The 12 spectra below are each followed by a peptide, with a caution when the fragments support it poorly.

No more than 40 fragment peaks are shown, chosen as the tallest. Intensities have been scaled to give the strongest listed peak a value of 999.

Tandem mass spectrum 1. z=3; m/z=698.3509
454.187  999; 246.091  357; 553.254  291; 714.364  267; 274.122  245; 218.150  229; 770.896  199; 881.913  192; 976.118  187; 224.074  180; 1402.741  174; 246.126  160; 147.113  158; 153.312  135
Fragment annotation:
ion	m/z
y1	147.113
y2	218.150
y13++	714.364
y14++	770.896
b2	246.091
b4	454.187
b5	553.254
b16++	881.913
internal-LC(cam)-CO	246.126
internal-LC(cam)	274.122
Likeliest peptide: MNAHVLC(cam)IAGTDDRAHLAK, 90%
Mods: carbamidomethylation on C7; Elemental formula: C87H145N29O27S2; Matched intensity: 82%; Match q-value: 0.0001

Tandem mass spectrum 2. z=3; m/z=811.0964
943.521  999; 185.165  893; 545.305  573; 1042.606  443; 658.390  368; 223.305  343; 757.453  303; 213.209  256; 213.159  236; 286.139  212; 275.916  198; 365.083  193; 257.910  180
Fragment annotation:
ion	m/z
y5	545.305
y6	658.390
y7	757.453
y10	1042.606
b2	213.159
b9	943.521
a2	185.165
internal-VDA	286.139
Likeliest peptide: IVSADSKELSEMVVDAVLAVAER, 90%
Mods: none; Elemental formula: C104H179N27O37S; Matched intensity: 77%; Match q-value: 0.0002

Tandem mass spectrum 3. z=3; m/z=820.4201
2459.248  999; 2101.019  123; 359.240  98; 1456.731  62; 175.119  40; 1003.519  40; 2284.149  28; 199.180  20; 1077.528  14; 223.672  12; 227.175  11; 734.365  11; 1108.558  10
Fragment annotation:
ion	m/z
y1	175.119
y3	359.240
y12	1456.731
b2	227.175
b8	1003.519
b17	2101.019
a2	199.180
precursor	2459.248
Likeliest peptide: IIEQFRSEPQQVRDQMDLAR, 60%

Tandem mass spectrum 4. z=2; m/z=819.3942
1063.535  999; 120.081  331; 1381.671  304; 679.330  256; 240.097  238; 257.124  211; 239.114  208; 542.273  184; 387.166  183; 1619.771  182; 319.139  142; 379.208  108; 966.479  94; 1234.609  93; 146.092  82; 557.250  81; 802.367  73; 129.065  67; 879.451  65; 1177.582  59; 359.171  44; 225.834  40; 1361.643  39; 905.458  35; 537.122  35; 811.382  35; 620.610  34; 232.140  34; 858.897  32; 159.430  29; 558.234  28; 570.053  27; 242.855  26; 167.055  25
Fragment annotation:
ion	m/z
y2	232.140
y3	379.208
y4	542.273
y5	679.330
y7	879.451
y8	966.479
y9	1063.535
y10	1177.582
y11	1234.609
y12	1381.671
b2	257.124
b2-H2O	239.114
b2-NH3	240.097
b3-NH3	387.166
b5-H2O	557.250
b5-NH3	558.234
internal-FGN	319.139
imm(F)	120.081
Likeliest peptide: QQFGNPSSIHYFGR, 99%
Mods: none; Elemental formula: C74H104N22O21; Matched intensity: 82%; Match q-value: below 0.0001

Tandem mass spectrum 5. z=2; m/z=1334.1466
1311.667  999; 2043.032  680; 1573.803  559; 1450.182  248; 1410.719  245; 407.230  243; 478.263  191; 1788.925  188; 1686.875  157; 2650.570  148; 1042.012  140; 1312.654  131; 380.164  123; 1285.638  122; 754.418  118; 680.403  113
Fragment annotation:
ion	m/z
y3	407.230
y4	478.263
y6	754.418
y11	1311.667
y12	1410.719
y13	1573.803
y14	1686.875
y18	2043.032
b3	380.164
Likeliest peptide: TFMMNPASTLYVSQDNIYIAYPK, 90%
Mods: none; Elemental formula: C122H183N27O36S2; Matched intensity: 75%; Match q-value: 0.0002

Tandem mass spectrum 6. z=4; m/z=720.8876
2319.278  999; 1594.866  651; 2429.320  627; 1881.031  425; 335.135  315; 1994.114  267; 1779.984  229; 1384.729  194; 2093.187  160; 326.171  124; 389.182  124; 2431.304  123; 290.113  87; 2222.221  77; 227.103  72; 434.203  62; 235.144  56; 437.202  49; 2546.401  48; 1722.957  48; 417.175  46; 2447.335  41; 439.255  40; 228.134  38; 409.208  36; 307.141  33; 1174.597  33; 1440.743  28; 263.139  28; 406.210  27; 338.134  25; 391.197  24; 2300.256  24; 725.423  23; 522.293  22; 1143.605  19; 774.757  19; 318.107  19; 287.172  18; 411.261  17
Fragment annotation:
ion	m/z
y12	1174.597
y14	1384.729
y16	1594.866
y17	1722.957
y18	1779.984
y19	1881.031
y20	1994.114
y21	2093.187
y22	2222.221
y23	2319.278
y24	2447.335
y25	2546.401
b3	335.135
b4	434.203
y24-H2O	2429.320
b3-NH3	318.107
b4-NH3	417.175
a3	307.141
a4	406.210
internal-PE	227.103
internal-VQ	228.134
internal-YV-CO	235.144
internal-YV	263.139
internal-TGK	287.172
internal-PEV	326.171
internal-YVQ	391.197
internal-PEVI	439.255
Likeliest peptide: GNYVQPEVITGKPIPIGGSLGRNEATGR, 90%
Mods: none; Elemental formula: C125H206N38O40; Matched intensity: 89%; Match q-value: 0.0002

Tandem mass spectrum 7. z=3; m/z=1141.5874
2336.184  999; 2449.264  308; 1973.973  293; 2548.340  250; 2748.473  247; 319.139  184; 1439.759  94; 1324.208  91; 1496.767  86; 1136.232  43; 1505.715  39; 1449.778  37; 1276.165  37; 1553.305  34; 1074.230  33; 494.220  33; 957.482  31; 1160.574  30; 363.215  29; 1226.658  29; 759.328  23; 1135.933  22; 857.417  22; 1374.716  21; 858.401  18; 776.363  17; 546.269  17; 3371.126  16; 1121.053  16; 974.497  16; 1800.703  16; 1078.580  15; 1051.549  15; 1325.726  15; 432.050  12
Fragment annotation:
ion	m/z
y4	494.220
y14	1505.715
y18	1973.973
y19++	1051.549
y21	2336.184
y22	2449.264
y23	2548.340
y24++	1324.208
y25	2748.473
y25++	1374.716
b3	319.139
b5	546.269
b7	776.363
b9	974.497
b13	1449.778
b7-NH3	759.328
b8-H2O	857.417
b8-NH3	858.401
b9-NH3	957.482
precursor-NH3+++	1135.933
internal-PHK	363.215
Likeliest peptide: GFNLNETVVLPHKPSRQPTIC(cam)VIAAGEMGMR, 90%
Mods: carbamidomethylation on C21; Elemental formula: C148H244N44O43S3; Matched intensity: 85%; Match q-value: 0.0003

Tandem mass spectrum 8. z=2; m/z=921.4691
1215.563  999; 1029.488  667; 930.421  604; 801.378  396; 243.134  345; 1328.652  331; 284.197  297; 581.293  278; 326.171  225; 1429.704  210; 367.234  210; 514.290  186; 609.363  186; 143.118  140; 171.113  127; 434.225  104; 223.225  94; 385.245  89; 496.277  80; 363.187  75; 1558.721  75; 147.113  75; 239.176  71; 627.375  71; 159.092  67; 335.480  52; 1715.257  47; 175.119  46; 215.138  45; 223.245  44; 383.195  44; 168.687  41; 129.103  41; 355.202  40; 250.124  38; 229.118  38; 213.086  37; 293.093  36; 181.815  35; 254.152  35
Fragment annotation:
ion	m/z
y1	147.113
y3	363.187
y4	434.225
y5	581.293
y7	801.378
y8	930.421
y9	1029.488
y10	1215.563
y11	1328.652
y12	1429.704
b2	171.113
b3	284.197
b5	514.290
b6	627.375
y1-H2O	129.103
b5-H2O	496.277
b6-H2O	609.363
a2	143.118
internal-TL	215.138
internal-VE	229.118
internal-LE	243.134
imm(W)	159.092
Likeliest peptide: GLLETLWVEGYFASEK, 99%
Mods: none; Elemental formula: C87H128N18O26; Matched intensity: 81%; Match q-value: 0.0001

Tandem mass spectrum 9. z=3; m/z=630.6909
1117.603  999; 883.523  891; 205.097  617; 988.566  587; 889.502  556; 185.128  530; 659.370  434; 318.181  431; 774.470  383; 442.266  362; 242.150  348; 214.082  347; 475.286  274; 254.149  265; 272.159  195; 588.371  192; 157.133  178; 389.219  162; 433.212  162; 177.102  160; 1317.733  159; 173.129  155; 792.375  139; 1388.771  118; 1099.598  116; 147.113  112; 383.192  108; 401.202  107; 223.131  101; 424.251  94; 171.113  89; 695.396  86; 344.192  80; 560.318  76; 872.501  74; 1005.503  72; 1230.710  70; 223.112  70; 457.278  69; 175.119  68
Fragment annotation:
ion	m/z
y1	147.113
y4	475.286
y5	588.371
y7	774.470
y8	889.502
y9	988.566
y10	1117.603
y11	1230.710
y12	1317.733
y12++	659.370
y13	1388.771
b2	205.097
b3	318.181
b4	389.219
y4-H2O	457.278
y10-H2O	1099.598
a2	177.102
internal-LA-CO	157.133
internal-GL	171.113
internal-LA	185.128
internal-GLA	242.150
internal-LAS-H2O	254.149
internal-LAS	272.159
internal-ASIE	401.202
internal-LAKE	442.266
Likeliest peptide: FGLALASIEVDSVLAKEK, 99%
Mods: none; Elemental formula: C86H144N20O27; Matched intensity: 75%; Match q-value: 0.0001

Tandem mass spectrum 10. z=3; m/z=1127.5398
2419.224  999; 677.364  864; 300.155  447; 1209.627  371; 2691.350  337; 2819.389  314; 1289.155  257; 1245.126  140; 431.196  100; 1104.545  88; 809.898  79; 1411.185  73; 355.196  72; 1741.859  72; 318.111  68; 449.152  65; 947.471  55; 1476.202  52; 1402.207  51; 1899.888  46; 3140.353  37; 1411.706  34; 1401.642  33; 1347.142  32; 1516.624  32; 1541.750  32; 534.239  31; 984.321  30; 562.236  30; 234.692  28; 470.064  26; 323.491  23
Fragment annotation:
ion	m/z
y5	677.364
y18++	1104.545
y20++	1209.627
y21++	1245.126
y23	2691.350
y24	2819.389
b3	300.155
b4	431.196
b5	562.236
a5	534.239
internal-ADM	318.111
internal-ADMM	449.152
Likeliest peptide: IADMMQDSAPIAMIQFPNTPRPYDYPLER, 90%
Mods: none; Elemental formula: C150H230N38O45S3; Matched intensity: 58%; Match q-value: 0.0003

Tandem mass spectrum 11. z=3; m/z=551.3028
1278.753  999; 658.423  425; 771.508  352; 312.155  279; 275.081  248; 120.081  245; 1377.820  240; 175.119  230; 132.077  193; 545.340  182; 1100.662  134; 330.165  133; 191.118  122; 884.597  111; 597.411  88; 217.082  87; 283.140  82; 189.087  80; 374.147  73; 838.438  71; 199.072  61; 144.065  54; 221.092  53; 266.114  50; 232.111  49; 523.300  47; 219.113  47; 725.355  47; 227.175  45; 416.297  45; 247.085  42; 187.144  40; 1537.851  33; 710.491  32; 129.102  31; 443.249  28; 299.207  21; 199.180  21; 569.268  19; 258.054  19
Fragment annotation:
ion	m/z
y1	175.119
y5	597.411
y5++	299.207
y6	710.491
y11	1278.753
y12	1377.820
y13	1537.851
b2	275.081
b3	374.147
b2-NH3	258.054
a2	247.085
internal-PAERD	569.268
Likeliest peptide: NC(cam)VPAERDIPIVLR, 90%
Mods: carbamidomethylation on C2; Elemental formula: C71H122N22O21S; Matched intensity: 40%; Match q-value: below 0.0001

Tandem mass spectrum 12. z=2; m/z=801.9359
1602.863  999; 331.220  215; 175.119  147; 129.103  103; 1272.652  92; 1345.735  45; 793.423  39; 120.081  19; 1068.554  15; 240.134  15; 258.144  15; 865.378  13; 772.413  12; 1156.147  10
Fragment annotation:
ion	m/z
y1	175.119
y2	331.220
y10	1345.735
b2	258.144
b10	1272.652
y8-NH3	1068.554
b2-H2O	240.134
precursor-NH3++	793.423
precursor	1602.863
imm(F)	120.081
Likeliest peptide: KEFLYSILYDRR, 90%
Mods: none; Elemental formula: C75H115N19O20; Matched intensity: 92%; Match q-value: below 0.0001

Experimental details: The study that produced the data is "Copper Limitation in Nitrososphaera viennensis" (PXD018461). Taxon: Nitrososphaera viennensis EN76. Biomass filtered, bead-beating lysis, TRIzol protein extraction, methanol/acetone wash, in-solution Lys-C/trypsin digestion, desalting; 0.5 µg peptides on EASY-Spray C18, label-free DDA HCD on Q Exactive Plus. The digestion used trypsin. Which instrument? Q Exactive Plus. Where isotope peaks gave a fragment's charge, it was converted to its singly charged m/z.